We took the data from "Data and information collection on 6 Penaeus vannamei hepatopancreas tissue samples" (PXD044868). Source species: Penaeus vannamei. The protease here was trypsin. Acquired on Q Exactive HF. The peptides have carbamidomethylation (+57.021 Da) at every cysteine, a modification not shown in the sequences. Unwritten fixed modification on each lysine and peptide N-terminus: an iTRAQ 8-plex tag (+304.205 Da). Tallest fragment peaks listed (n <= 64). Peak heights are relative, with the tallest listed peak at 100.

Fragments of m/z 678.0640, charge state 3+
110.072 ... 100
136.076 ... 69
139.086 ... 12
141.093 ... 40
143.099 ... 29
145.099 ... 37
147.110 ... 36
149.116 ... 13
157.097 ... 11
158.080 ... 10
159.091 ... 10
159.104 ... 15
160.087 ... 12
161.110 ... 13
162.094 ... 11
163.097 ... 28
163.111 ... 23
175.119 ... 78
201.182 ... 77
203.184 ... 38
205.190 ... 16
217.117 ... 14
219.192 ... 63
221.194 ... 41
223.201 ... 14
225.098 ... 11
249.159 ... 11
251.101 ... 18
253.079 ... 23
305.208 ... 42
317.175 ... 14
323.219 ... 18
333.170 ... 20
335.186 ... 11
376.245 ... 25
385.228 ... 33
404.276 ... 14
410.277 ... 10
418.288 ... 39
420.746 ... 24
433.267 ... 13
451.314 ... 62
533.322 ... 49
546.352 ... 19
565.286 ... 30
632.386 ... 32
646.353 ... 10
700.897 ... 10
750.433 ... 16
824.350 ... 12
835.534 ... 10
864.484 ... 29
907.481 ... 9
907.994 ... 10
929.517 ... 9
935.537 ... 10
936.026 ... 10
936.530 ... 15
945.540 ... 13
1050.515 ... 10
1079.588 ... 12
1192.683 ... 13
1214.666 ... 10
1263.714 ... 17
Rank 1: LDVHAIEDLKDR
Estimated confidence: confident
Next best: -
Chemical formula: C75[13C]14H150N24[15N]2O27; Precursor mass error: +6.3 ppm; Intensity explained: 26%; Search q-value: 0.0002; Precursor neutral mass: 2031.170 Da; Order not fixed by the main ion series: L1-D2, E7-D8, L9-D11
Fragment annotation: Imm-H (110.07), y1 (175.12), b2 (533.32), b4²⁺ (385.23), b3 (632.39), b5²⁺ (420.75), y8 (1263.71), y10²⁺ (750.43), y7 (1192.68), y6 (1079.59), y4 (835.53), y9²⁺ (700.90), b11²⁺ (929.52)